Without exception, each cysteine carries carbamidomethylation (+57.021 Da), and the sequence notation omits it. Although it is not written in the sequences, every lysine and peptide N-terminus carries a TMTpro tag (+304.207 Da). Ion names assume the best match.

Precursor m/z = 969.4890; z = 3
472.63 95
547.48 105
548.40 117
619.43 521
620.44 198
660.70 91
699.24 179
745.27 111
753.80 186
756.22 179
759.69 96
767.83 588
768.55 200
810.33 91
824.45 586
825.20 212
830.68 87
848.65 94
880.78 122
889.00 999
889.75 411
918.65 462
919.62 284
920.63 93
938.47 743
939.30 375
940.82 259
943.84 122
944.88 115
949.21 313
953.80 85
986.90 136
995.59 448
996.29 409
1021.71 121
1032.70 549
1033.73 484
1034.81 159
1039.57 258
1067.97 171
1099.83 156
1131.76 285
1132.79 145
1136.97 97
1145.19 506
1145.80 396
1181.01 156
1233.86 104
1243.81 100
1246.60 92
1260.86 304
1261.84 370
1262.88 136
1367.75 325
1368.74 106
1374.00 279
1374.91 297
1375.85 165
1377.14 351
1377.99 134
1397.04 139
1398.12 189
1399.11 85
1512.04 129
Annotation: [(547.48, "b2"), (548.40, "y5"), (619.43, "y6"), (620.44, "y6 isotope"), (660.70, "b3"), (756.22, "y14++"), (767.83, "b11++"), (824.45, "b12++"), (830.68, "b5-H2O or y23+++"), (848.65, "b5"), (918.65, "y9"), (919.62, "y9 isotope"), (943.84, "b6-H2O"), (1032.70, "y10"), (1131.76, "y11"), (1132.79, "y11 isotope"), (1181.01, "y22++"), (1233.86, "b9"), (1260.86, "y12"), (1374.00, "y13"), (1374.91, "y13 isotope"), (1397.04, "b10")]
Peptide: IEISTIASNYHLEVNPSDAGNSDR (confident, 99%)
Mods: only the fixed ones
Calculated monoisotopic mass: 2905.4378 Da
Precursor error: +2.5 ppm
Explained intensity: 36%
Backbone bonds with an ion: 12 of 23
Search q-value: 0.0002
Observed mass: 2905.445 Da

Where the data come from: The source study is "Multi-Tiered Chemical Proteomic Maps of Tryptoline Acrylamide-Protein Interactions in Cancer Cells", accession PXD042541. Organism of origin: Homo sapiens. Sample conditions: strain: Ramos; material: cells. Enzyme: trypsin. Note that fragmentation was by CID. Fragment m/z values are accurate only to about 0.5.